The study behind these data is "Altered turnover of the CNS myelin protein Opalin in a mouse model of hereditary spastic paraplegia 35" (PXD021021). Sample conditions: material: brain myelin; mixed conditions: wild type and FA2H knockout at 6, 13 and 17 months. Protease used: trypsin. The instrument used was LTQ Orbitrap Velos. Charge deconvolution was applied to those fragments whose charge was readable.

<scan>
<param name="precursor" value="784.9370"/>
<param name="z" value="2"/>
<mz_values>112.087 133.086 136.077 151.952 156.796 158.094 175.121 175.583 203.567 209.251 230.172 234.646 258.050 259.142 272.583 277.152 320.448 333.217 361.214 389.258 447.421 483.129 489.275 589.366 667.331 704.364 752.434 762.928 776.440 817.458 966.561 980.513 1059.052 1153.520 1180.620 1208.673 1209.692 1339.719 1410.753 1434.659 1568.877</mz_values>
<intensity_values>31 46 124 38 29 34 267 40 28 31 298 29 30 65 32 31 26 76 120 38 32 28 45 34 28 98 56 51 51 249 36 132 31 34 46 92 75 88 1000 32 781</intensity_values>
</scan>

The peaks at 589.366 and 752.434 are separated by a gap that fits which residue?
Observed difference: 163.068. Matching residue: tyrosine (Y). Residue mass: 163.063.

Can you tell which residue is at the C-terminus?
That is arginine (R).

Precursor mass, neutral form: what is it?
Take the m/z, subtract 1.00728, multiply what remains by 2, and you get 1567.859 Da.

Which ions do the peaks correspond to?
112.087  imm. R-NH3
136.077  imm. Y
158.094  y1-NH3+
175.121  y1+
230.172  intact tag
259.142  y2-NH3+
333.217  a1+
361.214  b1+
389.258  y3+
489.275  b2+
589.366  y5+
704.364  b4+
752.434  y6+
776.440  precursor-NH3++
817.458  b5+
966.561  y8+
980.513  b6+
1180.620  b8+
1208.673  y10+
1568.877  precursor+

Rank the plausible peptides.
(+229.16)-MQNTLYLSLTR
Probability correct: 0.99

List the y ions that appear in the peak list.
y1, y3, y5, y6, y8 and y10.

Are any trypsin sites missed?
No, none.

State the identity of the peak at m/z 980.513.
m/z 980.513: b6+, the first 6 residues (MQNTLY), charge 1+.